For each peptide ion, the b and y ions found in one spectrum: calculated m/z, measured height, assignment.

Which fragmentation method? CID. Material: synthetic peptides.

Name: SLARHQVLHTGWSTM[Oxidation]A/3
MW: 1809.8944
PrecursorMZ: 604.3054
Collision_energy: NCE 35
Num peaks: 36
201.123 1 b2
237.090 22 y2
272.160 2 b3
283.164 1 b5 2+
338.138 9 y3
347.193 7 b6 2+
396.727 14 b7 2+
425.170 11 y4
428.262 3 b4
453.269 9 b8 2+
510.234 9 y9 2+
521.799 20 b9 2+
559.769 43 y10 2+
565.320 17 b5
572.323 23 b10 2+
611.249 2 y5
623.798 2 y11 2+
668.271 5 y6
692.327 3 y12 2+
693.873 100 b12 2+
737.389 52 b13 2+
769.319 8 y7
770.378 68 y13 2+
787.913 96 b14 2+
792.448 6 b7
805.896 24 y14 2+
861.431 32 b15 2+
862.438 11 y15 2+
905.532 6 b8
906.377 4 y8
1019.461 4 y9
1042.590 1 b9
1118.530 1 y10
1246.589 1 y11
1383.647 1 y12
1386.739 1 b12

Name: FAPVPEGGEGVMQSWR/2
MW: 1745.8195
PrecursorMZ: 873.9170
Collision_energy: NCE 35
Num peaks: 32
316.166 4 b3
361.198 1 y2
415.234 10 b4
448.230 3 y3
496.735 1 y8 2+
512.287 1 b5
525.245 1 y9 2+
553.756 1 y10 2+
576.289 4 y4
618.277 1 y11 2+
641.329 1 b6
698.351 1 b7
707.329 9 y5
716.338 1 y13 2+
800.383 6 y15 2+
806.398 1 y6
863.419 7 y7
884.415 1 b9
941.436 1 b10
992.462 2 y8
1040.505 4 b11
1049.483 4 y9
1106.505 10 y10
1171.545 2 b12
1235.547 2 y11
1299.604 3 b13
1332.600 100 y12
1386.636 1 b14
1431.669 2 y13
1528.721 2 y14
1572.715 1 b15
1599.758 1 y15

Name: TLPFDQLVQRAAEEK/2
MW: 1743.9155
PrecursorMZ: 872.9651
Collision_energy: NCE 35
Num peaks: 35
276.155 2 y2
312.192 1 b3
405.198 1 y3
416.220 1 y7 2+
459.260 1 b4
476.235 2 y4
547.272 3 y5
574.287 1 b5
586.325 7 y10 2+
599.833 1 b10 2+
635.351 1 b11 2+
643.839 2 y11 2+
670.870 1 b12 2+
702.346 1 b6
703.373 6 y6
717.373 1 y12 2+
735.391 1 b13 2+
765.899 100 y13 2+
799.912 2 b14 2+
815.430 2 b7
822.441 2 y14 2+
831.432 7 y7
914.498 1 b8
930.500 6 y8
1042.557 1 b9
1043.584 4 y9
1171.643 10 y10
1198.658 3 b10
1269.695 4 b11
1286.670 3 y11
1340.732 6 b12
1433.738 1 y12
1469.775 10 b13
1530.791 4 y13
1598.817 3 b14

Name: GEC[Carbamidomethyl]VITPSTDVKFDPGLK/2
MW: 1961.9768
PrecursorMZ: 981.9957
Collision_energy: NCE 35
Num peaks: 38
317.218 1 y3
347.102 4 b3
414.271 75 y4
446.170 4 b4
529.298 6 y5
559.254 8 b5
560.306 7 y10 2+
644.316 2 b12 2+
652.348 1 y12 2+
660.302 26 b6
676.366 13 y6
702.872 13 y13 2+
717.850 11 b13 2+
757.355 6 b7
759.414 10 y14 2+
775.364 8 b14 2+
804.461 13 y7
808.948 9 y15 2+
823.890 8 b15 2+
844.387 4 b8
852.401 7 b16 2+
903.530 15 y8
908.943 8 b17 2+
945.435 21 b9
953.485 17 y17 2+
1018.557 2 y9
1060.462 8 b10
1119.604 4 y10
1159.530 14 b11
1206.636 5 y11
1287.625 7 b12
1303.689 76 y12
1404.737 39 y13
1434.693 11 b13
1517.821 17 y14
1549.720 100 b14
1616.889 1 y15
1816.879 3 b17

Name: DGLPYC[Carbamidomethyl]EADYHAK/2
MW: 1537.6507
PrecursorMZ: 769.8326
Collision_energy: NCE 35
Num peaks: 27
218.150 1 y2
286.140 6 b3
352.672 1 y6 2+
355.209 6 y3
383.193 1 b4
417.193 1 y7 2+
546.256 3 b5
578.740 3 y9 2+
627.266 100 y10 2+
633.299 12 y5
661.261 1 b11 2+
683.808 12 y11 2+
696.780 1 b12 2+
704.336 17 y6
706.286 5 b6
712.319 46 y12 2+
833.379 19 y7
835.329 4 b7
906.366 4 b8
993.409 40 y8
1021.393 8 b9
1156.473 14 y9
1184.456 3 b10
1253.526 69 y10
1321.515 6 b11
1366.610 1 y11
1392.552 4 b12

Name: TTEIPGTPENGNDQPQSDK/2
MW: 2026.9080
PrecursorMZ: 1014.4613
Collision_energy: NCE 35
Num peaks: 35
332.145 3 b3
349.172 1 y3
445.229 6 b4
542.282 1 b5
574.283 14 y5
599.304 1 b6
616.263 1 y11 2+
664.789 6 y12 2+
700.351 13 b7
702.342 8 y6
743.824 1 y14 2+
792.350 100 y15 2+
797.404 1 b8
817.369 1 y7
848.892 20 y16 2+
913.414 2 y17 2+
926.447 2 b9
931.412 1 y8
963.937 1 y18 2+
988.433 5 y9
1040.490 2 b10
1097.511 1 b11
1102.476 5 y10
1211.554 1 b12
1231.519 1 y11
1326.581 4 b13
1328.571 41 y12
1429.619 2 y13
1454.639 9 b14
1486.641 4 y14
1551.692 1 b15
1583.693 36 y15
1679.751 1 b16
1766.783 1 b17
1881.810 1 b18

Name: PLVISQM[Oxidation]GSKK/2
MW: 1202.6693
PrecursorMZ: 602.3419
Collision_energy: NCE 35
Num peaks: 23
211.144 54 b2
275.208 5 y2
310.213 69 b3
362.240 1 y3
391.197 5 y7 2+
419.261 8 y4
423.297 19 b4
447.739 9 y8 2+
497.273 93 y9 2+
510.329 10 b5
529.289 11 b10 2+
553.816 41 y10 2+
566.297 19 y5
638.387 3 b6
694.355 15 y6
781.387 98 y7
785.423 3 b7
842.444 3 b8
894.471 100 y8
929.476 23 b9
993.540 70 y9
1057.571 37 b10
1106.624 2 y10

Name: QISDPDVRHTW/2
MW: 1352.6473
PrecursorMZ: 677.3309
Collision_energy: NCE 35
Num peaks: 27
205.097 2 y1
242.150 5 b2
306.145 9 y2
329.182 3 b3
349.690 3 y5 2+
407.204 1 y6 2+
443.204 5 y3
444.209 25 b4
455.730 95 y7 2+
513.244 5 y8 2+
524.762 4 b9 2+
541.262 1 b5
556.760 19 y9 2+
575.286 46 b10 2+
599.305 15 y4
613.302 7 y10 2+
656.289 9 b6
698.373 49 y5
755.357 4 b7
813.400 3 y6
910.453 100 y7
911.458 37 b8
1025.480 5 y8
1048.517 8 b9
1112.512 30 y9
1149.565 1 b10
1225.596 1 y10

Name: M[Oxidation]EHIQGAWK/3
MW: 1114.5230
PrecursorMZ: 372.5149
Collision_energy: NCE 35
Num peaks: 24
147.113 1 y1
167.100 1 y2 2+
202.618 1 y3 2+
231.129 1 y4 2+
264.118 1 b4 2+
277.085 1 b2
295.158 2 y5 2+
328.147 4 b5 2+
333.192 3 y2
351.700 100 y6 2+
392.176 1 b7 2+
404.229 1 y3
414.144 2 b3
420.230 2 y7 2+
461.251 15 y4
484.751 3 y8 2+
485.216 3 b8 2+
527.228 1 b4
589.309 2 y5
655.287 1 b5
702.393 1 y6
712.308 1 b6
783.345 1 b7
839.452 1 y7

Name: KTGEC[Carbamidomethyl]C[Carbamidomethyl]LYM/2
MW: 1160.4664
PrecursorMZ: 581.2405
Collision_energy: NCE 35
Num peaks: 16
230.150 2 b2
287.171 1 b3
313.122 66 y2
416.214 23 b4
425.183 8 b7 2+
426.206 6 y3
506.715 43 b8 2+
576.245 1 b5
586.236 1 y4
736.275 9 b6
746.267 9 y5
849.359 100 b7
875.310 2 y6
932.331 3 y7
1012.423 72 b8
1033.379 1 y8

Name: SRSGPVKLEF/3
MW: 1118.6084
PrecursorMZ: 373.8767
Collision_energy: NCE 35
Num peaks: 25
166.086 19 y1
166.090 19 b3 2+
194.601 1 b4 2+
243.127 7 b5 2+
244.140 2 b2
292.661 8 b6 2+
295.129 1 y2
318.192 1 y5 2+
331.172 1 b3
356.709 1 b7 2+
366.718 3 y6 2+
388.194 6 b4
395.229 1 y7 2+
408.213 1 y3
413.251 4 b8 2+
438.745 1 y8 2+
477.772 100 b9 2+
485.247 1 b5
536.308 7 y4
584.315 3 b6
635.376 2 y5
712.410 1 b7
732.429 1 y6
825.494 1 b8
876.483 1 y8